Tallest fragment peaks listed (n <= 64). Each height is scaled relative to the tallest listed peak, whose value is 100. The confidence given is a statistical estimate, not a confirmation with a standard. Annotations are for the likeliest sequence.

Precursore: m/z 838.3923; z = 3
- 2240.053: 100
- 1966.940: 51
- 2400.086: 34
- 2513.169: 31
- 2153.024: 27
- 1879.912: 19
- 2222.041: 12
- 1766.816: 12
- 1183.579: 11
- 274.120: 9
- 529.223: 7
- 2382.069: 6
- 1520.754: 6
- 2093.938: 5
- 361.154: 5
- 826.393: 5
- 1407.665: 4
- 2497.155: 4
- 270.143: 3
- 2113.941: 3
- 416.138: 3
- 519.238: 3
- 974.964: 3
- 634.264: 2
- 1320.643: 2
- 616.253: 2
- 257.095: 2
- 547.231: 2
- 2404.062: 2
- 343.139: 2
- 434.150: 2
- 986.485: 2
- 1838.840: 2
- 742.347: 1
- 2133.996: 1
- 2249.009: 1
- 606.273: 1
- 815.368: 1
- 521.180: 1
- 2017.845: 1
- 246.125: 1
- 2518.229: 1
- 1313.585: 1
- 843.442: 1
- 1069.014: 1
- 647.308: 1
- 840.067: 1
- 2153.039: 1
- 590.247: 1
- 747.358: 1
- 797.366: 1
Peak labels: y19 (2240.053), y17 (1966.940), y20 (2400.086), prec (2513.169), y18 (2153.024), y16 (1879.912), y19-H2O (2222.041), y15 (1766.816), y10 (1183.579), b2 (274.120), b4-H2O (529.223), y20-H2O (2382.069), y13 (1520.754), b3 (361.154), y14++ (826.393), y12 (1407.665), b18-NH3 (2113.941), internal-C[Carbamidomethyl]SW-H2O (416.138), a4 (519.238), y17-H2O++ (974.964), b5 (634.264), y11 (1320.643), b5-H2O (616.253), b4 (547.231), b3-H2O (343.139), internal-C[Carbamidomethyl]SW (434.150), a5 (606.273), internal-C[Carbamidomethyl]SWS (521.180), b17 (2017.845), a2 (246.125), y7 (843.442), b6 (747.358)
Candidates:
1. IC[Carbamidomethyl]SWSLDMLSHPQDSMELVHK (very high)
Mods: carbamidomethylation on C2
Precursor mass error: +0.1 ppm
Explained intensity: 91%
Bonds covered: 13 of 20
Organism: Homo sapiens
Observed mass: 2512.155 Da
Order not shown by the fragments: P12-D14, S15-E17, L18-K21

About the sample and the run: Species sampled: Homo sapiens. The study examines how metabolic syndrome relates to restenosis after stenting in peripheral arterial disease, profiling the proteome and lysine 2-hydroxyisobutyrylation (Khib) in human femoral artery tissue. Whole-proteome and Khib-modified peptide analyses were performed on restenotic vessels from patients with and without metabolic syndrome. The protein sample was treated with trypsin for digestion. Analysis was carried out on timsTOF Pro. Charge deconvolution was applied to those fragments whose charge was readable.